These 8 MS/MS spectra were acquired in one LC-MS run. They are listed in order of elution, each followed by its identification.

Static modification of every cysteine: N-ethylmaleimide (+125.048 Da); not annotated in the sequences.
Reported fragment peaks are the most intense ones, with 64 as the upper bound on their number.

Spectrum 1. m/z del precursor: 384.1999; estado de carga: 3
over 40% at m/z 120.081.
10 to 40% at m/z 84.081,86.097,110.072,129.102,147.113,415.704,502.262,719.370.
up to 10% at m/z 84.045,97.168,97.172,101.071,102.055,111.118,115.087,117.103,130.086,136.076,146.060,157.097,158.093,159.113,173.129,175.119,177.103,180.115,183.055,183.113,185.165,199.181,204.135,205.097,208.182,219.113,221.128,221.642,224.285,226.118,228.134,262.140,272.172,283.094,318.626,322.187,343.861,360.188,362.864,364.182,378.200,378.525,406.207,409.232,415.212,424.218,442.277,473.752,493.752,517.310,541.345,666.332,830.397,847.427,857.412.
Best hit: FGVQSDRVDK, firm
Matched peaks:
84.045: immonium Q-NH3
84.081: immonium K-NH3
101.071: immonium Q
120.081: immonium F
129.102: y1-H2O
130.086: y1-NH3
147.113: y1
157.097: internal GV
177.103: a2
205.097: b2
228.134: internal VQ
262.140: y2
360.188: y6^2+
378.200: parent-H2O^3+
378.525: parent-NH3^3+
415.212: y7-H2O^2+
415.704: y7-NH3^2+
424.218: y7^2+
473.752: y8^2+
493.752: y9-NH3^2+
502.262: y9^2+
517.310: y4
719.370: y6
830.397: y7-NH3
847.427: y7

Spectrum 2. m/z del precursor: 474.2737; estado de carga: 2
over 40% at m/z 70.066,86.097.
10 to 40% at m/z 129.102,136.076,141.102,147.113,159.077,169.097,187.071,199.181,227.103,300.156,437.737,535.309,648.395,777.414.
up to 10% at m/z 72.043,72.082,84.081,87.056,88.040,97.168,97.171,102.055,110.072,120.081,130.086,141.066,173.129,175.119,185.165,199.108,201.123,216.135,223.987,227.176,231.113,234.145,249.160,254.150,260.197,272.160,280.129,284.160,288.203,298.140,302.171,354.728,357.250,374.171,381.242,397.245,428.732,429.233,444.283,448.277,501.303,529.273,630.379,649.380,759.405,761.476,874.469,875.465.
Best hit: DAIISTISK, firm
Matched peaks:
84.081: immonium K-NH3
86.097: immonium L/I
88.040: a1
129.102: y1-H2O
130.086: y1-NH3
147.113: y1
159.077: a2
173.129: internal IS-CO
187.071: b2
199.181: internal II-CO
201.123: internal IS
216.135: y2-H2O
227.176: internal II
234.145: y2
272.160: a3
284.160: internal IST-H2O
300.156: b3
302.171: internal IST
381.242: y7^2+
448.277: y4
535.309: y5
630.379: y6-H2O
648.395: y6
761.476: y7

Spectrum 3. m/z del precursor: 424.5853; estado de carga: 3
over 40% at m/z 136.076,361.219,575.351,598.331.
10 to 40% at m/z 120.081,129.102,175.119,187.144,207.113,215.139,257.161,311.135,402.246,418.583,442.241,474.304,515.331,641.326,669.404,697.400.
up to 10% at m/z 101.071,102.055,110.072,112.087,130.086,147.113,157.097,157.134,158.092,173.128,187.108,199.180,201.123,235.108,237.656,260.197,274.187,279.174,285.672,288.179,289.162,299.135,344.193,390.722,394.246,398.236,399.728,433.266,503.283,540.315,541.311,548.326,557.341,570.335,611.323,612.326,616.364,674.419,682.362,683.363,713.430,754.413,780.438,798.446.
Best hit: VRADVGVTLSVR, firm
Matched peaks:
112.087: immonium R-NH3
120.081: b2-NH3^2+
129.102: internal VG-CO
157.097: internal VG
158.092: y1-NH3
173.128: internal VT-CO
175.119: y1
187.108: internal SV
187.144: internal TL-CO
201.123: internal VT
215.139: internal TL
237.656: y4^2+
257.161: y2-NH3
274.187: y2
279.174: y5-H2O^2+
288.179: y5^2+
344.193: y3-NH3
361.219: y3
390.722: b8-H2O^2+
399.728: b8^2+
418.583: parent-H2O^3+
442.241: b4
474.304: y4
540.315: b11-H2O^2+
541.311: b5
557.341: y5-H2O
570.335: a6
575.351: y5
598.331: b6
669.404: a7
674.419: y6
697.400: b7
713.430: y7-H2O
780.438: b8-H2O
798.446: b8

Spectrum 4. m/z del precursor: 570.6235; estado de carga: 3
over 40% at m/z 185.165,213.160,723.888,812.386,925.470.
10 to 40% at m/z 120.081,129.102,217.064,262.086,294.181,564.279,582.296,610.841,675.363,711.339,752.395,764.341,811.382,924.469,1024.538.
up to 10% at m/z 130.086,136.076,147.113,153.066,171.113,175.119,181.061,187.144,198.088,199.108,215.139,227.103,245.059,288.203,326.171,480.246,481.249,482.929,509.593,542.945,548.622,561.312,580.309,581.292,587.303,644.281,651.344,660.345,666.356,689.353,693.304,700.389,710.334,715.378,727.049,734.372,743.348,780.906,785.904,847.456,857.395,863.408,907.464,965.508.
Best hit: TDKEIIFVAEQDSSK, good
Matched peaks:
120.081: immonium F
129.102: y1-H2O
130.086: y1-NH3
147.113: y1
587.303: b5
693.304: y6
700.389: b6
764.341: y7
847.456: b7
863.408: y8
Probably mixed in: RM[Oxidation]NPEVNVTAYELR (3+), giving y1 175.119, y2 288.203, y4 580.309, b5 644.281, y5 651.344, b6 743.348, y6 752.395, b7 857.395, y8 965.508

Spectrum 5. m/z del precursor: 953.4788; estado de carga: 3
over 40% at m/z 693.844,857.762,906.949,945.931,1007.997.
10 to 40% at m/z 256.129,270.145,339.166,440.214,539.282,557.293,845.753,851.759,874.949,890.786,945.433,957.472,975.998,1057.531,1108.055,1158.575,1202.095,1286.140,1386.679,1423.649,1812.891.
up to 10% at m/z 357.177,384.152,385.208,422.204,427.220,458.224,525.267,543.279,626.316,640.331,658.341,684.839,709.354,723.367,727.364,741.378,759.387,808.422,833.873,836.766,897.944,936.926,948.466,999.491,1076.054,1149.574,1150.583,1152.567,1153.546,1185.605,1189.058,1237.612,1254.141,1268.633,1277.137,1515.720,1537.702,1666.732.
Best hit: STVPASTTVTTPSIEPHTM[Oxidation]ATTASNLAR, good
Matched peaks:
256.129: internal PAS
270.145: b3-H2O
357.177: internal PAST
385.208: b4
427.220: internal PSIE
458.224: internal PASTT
525.267: b6-H2O
543.279: b6
557.293: internal PASTTV
626.316: b7-H2O
684.839: y13-H2O^2+
693.844: y13^2+
727.364: b8-H2O
857.762: y25^3+
874.949: y17-CH4SO^2+
890.786: y26^3+
897.944: y17-H2O^2+
906.949: y17^2+
948.466: y18-H2O^2+
957.472: y18^2+
975.998: y19-CH4SO^2+
999.491: y19-NH3^2+
1007.997: y19^2+
1057.531: y20^2+
1076.054: y21-CH4SO^2+
1108.055: y21^2+
1149.574: y22-H2O^2+
1152.567: y11
1158.575: y22^2+
1202.095: y23^2+
1237.612: y24^2+
1254.141: y25-CH4SO^2+
1277.137: y25-H2O^2+
1286.140: y25^2+
1386.679: y13
1515.720: y14
1812.891: y17

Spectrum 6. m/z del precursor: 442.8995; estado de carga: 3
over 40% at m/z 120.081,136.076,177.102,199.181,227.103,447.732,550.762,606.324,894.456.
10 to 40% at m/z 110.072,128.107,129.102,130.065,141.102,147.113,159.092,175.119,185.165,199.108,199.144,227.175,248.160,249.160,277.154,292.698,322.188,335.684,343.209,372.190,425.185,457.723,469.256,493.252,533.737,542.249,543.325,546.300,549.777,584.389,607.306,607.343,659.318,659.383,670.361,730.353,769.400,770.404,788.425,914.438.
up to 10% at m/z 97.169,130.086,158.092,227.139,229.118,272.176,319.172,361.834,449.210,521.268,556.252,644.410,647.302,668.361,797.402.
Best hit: ILWGNHHFFR, firm
Matched peaks:
110.072: immonium H
120.081: immonium F
158.092: y1-NH3
159.092: immonium W
175.119: y1
199.181: a2
227.175: b2
322.188: y2
372.190: y5^2+
449.210: y7-NH3^2+
457.723: y7^2+
469.256: y3
542.249: y8-NH3^2+
550.762: y8^2+
607.306: y9^2+
914.438: y7

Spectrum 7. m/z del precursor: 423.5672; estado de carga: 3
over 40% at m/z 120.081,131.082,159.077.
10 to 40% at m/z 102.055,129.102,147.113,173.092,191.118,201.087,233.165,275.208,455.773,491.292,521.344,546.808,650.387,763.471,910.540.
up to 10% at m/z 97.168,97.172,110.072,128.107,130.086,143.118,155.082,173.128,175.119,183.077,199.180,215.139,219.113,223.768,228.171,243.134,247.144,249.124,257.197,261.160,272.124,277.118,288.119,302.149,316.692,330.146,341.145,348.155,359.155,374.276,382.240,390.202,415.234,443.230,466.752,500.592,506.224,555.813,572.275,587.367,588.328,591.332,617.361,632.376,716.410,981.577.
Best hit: SAEAFLEFVKK, firm
Matched peaks:
102.055: immonium E
120.081: immonium F
129.102: y1-H2O
130.086: y1-NH3
131.082: a2
147.113: y1
159.077: b2
173.092: internal AE-CO
183.077: internal AE-H2O
191.118: internal AF-CO
201.087: internal AE
215.139: internal LE-CO
219.113: internal AF
228.171: internal VK
233.165: internal FL-CO
243.134: internal LE
247.144: internal FV
249.124: internal EF-CO
257.197: y2-H2O
261.160: internal FL
272.124: internal AEA
275.208: y2
277.118: internal EF
288.119: b3
316.692: y5-H2O^2+
330.146: internal EAF-H2O
341.145: b4-H2O
348.155: internal EAF
359.155: b4
374.276: y3
382.240: y6^2+
390.202: internal FLE
455.773: y7^2+
491.292: y8^2+
506.224: b5
521.344: y4
546.808: y9-H2O^2+
555.813: y9^2+
591.332: y10^2+
632.376: y5-H2O
650.387: y5
763.471: y6
910.540: y7
981.577: y8

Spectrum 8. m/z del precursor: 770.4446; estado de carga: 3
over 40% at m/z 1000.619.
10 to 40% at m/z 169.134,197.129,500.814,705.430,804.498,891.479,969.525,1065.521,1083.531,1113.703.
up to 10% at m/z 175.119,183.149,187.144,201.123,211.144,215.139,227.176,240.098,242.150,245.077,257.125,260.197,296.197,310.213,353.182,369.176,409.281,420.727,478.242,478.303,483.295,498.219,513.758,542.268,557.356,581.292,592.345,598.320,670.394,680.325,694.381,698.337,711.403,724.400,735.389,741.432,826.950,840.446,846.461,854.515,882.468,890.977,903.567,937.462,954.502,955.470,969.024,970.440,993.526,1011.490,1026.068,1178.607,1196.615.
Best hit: QQILDLEDAGILPVVLNFALK, firm
Matched peaks:
169.134: internal PV-CO
183.149: internal LP-CO
197.129: internal PV
211.144: internal LP
227.176: internal IL
240.098: b2-NH3
242.150: internal QI
245.077: internal ED
257.125: b2
260.197: y2
296.197: internal PVV
310.213: internal LPV
353.182: b3-NH3
409.281: internal LPVV
478.303: y4
483.295: b4
500.814: y9^2+
557.356: y10^2+
581.292: b5-NH3
592.345: y5
598.320: b5
670.394: internal PVVLNF
694.381: b6-NH3
705.430: y6
711.403: b6
804.498: y7
840.446: b7
903.567: y8
937.462: b8-H2O
955.470: b8
1000.619: y9
1065.521: b10-H2O
1083.531: b10
1113.703: y10
1178.607: b11-H2O
1196.615: b11

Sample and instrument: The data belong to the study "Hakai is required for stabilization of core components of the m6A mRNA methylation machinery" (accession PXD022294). The sample derives from Drosophila melanogaster. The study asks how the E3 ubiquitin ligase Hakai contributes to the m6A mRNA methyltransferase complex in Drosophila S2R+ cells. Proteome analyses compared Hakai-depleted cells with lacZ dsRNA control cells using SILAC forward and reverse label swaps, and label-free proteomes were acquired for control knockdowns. Digestion enzyme: trypsin. Note that the data were acquired on Q Exactive Plus with HCD fragmentation.